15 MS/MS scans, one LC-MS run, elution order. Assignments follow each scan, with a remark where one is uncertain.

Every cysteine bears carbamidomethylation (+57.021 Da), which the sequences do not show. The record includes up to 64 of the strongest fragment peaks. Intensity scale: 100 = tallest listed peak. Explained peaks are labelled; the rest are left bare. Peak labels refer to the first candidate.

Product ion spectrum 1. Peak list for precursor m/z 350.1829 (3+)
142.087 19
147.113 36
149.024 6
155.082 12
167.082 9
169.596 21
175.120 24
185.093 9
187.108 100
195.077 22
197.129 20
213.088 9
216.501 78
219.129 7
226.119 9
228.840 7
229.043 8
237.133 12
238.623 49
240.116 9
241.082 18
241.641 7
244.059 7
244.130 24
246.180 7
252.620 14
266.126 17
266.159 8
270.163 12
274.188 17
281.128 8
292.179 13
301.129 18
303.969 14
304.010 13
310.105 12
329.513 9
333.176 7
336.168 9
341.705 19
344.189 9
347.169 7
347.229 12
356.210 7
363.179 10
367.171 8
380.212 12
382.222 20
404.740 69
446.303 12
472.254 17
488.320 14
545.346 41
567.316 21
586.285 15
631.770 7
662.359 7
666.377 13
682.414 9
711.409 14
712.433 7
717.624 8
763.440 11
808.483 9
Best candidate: unidentified

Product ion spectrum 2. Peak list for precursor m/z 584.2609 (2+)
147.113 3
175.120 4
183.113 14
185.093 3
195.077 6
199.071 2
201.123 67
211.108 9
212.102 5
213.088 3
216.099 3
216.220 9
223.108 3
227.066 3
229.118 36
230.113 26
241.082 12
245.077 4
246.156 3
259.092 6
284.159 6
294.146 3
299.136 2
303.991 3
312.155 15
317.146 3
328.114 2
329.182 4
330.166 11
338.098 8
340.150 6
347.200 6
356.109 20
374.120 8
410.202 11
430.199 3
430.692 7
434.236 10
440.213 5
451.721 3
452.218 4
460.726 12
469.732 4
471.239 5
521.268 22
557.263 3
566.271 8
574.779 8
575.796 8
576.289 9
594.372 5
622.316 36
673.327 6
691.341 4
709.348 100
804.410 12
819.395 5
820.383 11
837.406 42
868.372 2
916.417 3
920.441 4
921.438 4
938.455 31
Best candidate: none found
Some peaks fit a peptide that may have been co-isolated: DLTQSTSSTAR/2 at m/z 583.79, with y1 175.12, b2 229.12, y2 246.16, b3 330.17, y4 434.24, y5 521.27, y6 622.32, y7 709.35, y8 837.41, y9 938.46

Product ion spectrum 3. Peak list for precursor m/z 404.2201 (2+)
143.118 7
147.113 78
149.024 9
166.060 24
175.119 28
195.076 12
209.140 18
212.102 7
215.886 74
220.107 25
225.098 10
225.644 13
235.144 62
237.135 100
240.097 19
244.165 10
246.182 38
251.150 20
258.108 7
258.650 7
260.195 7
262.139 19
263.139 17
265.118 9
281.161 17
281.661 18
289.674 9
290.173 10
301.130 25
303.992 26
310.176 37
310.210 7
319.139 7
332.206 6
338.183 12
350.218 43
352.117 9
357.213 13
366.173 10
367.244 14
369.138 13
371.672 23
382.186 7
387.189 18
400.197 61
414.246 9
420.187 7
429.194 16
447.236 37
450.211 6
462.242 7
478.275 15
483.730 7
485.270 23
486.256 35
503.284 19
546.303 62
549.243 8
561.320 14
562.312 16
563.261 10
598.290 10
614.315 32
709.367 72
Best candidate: no confident match

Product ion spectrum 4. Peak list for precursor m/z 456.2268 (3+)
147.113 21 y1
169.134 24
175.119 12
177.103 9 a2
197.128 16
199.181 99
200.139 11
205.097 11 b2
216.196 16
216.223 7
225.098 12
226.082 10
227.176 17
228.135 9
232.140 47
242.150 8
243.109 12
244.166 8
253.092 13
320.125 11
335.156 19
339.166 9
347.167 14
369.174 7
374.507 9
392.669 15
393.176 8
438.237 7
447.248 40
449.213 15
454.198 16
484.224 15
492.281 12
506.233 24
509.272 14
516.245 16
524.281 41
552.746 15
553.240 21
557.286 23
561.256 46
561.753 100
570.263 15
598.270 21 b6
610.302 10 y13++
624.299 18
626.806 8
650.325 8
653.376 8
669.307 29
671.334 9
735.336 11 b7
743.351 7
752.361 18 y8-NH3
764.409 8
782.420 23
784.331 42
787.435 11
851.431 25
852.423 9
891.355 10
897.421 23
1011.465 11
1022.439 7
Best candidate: FGQGAHHATGQAGK 40%
Probably mixed in: LIQNLDANHDGR/3 at m/z 455.90, with y1 175.12, b2 227.18, y2 232.14, y3 347.17, y4 484.22, y6 669.31, y7 784.33, y8 897.42, y9 1011.47

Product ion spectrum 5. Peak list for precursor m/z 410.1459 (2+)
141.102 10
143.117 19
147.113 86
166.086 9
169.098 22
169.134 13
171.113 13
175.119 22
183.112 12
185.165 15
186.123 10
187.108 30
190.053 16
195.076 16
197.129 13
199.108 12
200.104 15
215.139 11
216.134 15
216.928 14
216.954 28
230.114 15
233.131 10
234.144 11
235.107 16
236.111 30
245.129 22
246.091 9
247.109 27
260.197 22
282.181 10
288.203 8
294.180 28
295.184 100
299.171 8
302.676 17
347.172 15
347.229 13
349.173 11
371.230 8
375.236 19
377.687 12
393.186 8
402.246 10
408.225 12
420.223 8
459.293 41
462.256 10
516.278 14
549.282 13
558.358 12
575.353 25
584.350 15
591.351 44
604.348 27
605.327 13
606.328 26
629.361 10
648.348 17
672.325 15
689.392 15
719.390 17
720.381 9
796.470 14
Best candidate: unidentified

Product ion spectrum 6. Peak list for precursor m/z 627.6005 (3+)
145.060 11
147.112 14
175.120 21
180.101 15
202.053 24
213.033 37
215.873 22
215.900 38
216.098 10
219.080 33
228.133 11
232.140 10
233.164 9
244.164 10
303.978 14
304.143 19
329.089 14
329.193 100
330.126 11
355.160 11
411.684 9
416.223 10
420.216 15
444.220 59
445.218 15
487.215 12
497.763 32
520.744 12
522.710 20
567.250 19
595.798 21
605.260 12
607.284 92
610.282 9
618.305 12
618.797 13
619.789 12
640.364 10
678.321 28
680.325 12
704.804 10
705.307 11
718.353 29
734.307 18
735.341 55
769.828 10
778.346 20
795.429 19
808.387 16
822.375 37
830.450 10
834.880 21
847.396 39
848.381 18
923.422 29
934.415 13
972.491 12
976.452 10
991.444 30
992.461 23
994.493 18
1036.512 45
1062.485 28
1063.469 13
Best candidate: not identified

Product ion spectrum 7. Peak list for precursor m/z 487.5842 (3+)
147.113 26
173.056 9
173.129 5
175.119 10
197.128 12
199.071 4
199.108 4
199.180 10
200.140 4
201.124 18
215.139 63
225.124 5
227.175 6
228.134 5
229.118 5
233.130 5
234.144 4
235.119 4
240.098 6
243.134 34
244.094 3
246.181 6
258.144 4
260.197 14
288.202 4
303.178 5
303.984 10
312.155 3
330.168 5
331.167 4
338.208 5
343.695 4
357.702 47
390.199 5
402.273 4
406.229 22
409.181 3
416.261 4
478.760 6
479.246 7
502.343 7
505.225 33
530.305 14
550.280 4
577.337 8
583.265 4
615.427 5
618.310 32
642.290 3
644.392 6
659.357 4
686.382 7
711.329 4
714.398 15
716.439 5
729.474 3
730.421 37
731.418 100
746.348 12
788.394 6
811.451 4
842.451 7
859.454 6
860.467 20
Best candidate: unassigned

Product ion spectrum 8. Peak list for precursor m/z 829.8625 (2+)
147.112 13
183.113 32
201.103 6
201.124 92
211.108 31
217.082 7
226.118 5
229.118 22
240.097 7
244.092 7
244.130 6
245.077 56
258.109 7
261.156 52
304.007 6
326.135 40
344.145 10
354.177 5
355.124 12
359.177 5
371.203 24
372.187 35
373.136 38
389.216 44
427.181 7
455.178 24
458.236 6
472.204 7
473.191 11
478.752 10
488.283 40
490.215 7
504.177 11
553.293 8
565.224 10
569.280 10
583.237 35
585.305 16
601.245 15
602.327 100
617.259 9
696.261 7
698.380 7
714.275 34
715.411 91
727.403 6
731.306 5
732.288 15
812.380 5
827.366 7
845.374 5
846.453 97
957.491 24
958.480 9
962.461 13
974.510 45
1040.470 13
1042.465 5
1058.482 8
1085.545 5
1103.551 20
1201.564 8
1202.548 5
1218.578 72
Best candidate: no peptide assigned

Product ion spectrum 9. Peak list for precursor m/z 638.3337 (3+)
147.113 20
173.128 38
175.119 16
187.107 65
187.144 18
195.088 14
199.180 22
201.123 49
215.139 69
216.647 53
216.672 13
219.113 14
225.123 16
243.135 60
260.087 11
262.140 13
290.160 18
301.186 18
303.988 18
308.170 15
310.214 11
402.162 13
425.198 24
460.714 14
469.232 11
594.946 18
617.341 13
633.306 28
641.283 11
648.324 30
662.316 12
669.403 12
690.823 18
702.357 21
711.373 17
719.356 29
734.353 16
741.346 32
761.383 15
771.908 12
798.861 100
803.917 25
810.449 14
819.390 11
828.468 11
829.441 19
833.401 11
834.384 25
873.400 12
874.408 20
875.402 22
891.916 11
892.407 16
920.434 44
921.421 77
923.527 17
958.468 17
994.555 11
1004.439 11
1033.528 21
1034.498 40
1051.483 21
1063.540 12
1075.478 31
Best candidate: none found

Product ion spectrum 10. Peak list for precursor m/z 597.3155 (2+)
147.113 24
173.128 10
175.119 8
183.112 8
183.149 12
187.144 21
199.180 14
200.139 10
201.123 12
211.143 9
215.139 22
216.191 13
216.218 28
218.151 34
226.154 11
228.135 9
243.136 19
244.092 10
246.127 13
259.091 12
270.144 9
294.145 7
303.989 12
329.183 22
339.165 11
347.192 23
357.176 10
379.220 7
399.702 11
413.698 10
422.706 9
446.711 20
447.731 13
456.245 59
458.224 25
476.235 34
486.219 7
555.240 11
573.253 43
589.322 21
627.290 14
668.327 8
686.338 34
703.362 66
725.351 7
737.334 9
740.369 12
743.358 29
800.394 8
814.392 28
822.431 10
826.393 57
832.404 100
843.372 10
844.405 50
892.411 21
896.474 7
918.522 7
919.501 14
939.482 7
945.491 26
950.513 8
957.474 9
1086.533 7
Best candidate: no peptide assigned
Some peaks fit a peptide that may have been co-isolated: KVDDDLGTIENLEEAK/3 at m/z 596.97, with y1 147.11, y2 218.15, y3 347.19, b4 458.22, y4 476.24, b5 573.25, y5 589.32, b6 686.34, y6 703.36, b7 743.36, y7 832.40, b8 844.41, y8 945.49, b10 1086.53

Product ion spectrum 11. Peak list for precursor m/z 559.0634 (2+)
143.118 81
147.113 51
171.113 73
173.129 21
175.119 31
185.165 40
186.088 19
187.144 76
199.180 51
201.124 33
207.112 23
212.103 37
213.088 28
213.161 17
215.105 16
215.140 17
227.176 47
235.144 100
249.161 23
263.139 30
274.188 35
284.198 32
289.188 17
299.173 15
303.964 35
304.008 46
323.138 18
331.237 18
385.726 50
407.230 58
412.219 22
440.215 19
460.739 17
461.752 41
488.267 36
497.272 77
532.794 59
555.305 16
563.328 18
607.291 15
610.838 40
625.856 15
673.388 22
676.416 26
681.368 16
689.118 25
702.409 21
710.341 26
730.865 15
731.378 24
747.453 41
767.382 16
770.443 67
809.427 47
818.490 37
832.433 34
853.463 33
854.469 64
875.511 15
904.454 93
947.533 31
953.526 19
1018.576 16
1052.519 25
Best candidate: no reliable match
Some peaks fit a peptide that may have been co-isolated: VAEAAIQIFR/2 at m/z 559.32, with b2 171.11, y1 175.12, y4 563.33, y5 676.42, y6 747.45, y7 818.49, y8 947.53

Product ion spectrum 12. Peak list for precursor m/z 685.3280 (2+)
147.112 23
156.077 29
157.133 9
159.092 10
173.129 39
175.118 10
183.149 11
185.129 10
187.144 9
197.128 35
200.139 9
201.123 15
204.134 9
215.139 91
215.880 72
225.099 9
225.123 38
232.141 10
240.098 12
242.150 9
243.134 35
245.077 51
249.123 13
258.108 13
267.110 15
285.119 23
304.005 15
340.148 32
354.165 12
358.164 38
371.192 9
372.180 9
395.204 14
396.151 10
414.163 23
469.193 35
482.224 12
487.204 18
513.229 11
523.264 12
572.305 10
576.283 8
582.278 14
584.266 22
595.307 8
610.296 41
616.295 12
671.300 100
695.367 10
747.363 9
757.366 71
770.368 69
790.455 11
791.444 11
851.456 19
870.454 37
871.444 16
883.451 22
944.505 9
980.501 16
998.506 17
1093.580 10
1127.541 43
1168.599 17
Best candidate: unassigned

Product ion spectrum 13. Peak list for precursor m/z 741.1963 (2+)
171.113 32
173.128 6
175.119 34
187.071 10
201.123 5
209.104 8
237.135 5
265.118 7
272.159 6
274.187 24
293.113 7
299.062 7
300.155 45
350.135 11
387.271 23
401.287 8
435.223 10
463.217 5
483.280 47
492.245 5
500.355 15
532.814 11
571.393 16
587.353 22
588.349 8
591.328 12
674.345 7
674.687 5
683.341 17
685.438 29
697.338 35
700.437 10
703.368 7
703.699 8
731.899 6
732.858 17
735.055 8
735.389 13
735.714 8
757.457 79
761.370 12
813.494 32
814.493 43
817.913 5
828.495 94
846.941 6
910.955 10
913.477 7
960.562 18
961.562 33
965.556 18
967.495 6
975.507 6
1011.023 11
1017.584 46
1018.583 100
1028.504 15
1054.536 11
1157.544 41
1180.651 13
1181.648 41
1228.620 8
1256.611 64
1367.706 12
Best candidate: no peptide assigned
Some peaks fit a peptide that may have been co-isolated: LGEYGFQNALIVR/2 at m/z 740.40, with b2 171.11, y1 175.12, y2 274.19, b3 300.16, y3 387.27, b4 463.22, y4 500.36, y5 571.39, y6 685.44, y7 813.49, y8 960.56, y9 1017.58, y10 1180.65

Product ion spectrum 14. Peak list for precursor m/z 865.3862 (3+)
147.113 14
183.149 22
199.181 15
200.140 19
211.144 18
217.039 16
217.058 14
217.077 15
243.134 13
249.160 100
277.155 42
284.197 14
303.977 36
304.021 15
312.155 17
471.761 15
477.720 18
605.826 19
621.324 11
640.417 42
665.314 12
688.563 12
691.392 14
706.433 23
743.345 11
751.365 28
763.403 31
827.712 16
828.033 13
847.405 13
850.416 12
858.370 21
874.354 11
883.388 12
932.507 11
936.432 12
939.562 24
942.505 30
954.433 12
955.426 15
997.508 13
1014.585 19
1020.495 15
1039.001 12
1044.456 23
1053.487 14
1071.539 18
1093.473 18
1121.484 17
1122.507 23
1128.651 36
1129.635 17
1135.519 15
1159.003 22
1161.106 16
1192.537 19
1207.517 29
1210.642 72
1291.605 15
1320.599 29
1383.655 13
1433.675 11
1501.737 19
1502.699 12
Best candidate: unknown

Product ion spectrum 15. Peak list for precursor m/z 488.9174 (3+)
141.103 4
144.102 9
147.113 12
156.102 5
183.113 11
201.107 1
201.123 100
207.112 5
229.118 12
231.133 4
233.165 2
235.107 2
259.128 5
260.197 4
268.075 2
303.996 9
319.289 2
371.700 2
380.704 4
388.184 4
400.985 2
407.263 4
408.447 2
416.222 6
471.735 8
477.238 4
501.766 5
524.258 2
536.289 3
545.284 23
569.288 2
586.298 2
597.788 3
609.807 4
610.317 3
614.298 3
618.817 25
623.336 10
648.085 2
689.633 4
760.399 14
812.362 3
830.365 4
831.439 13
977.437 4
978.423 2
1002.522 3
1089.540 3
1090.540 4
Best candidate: no peptide assigned

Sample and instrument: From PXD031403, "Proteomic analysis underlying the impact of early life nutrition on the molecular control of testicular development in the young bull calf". This sample is of Bos taurus origin. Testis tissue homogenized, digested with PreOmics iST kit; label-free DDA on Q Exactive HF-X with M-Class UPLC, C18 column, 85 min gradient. For digestion, trypsin was used. For these spectra the fragmentation method was HCD.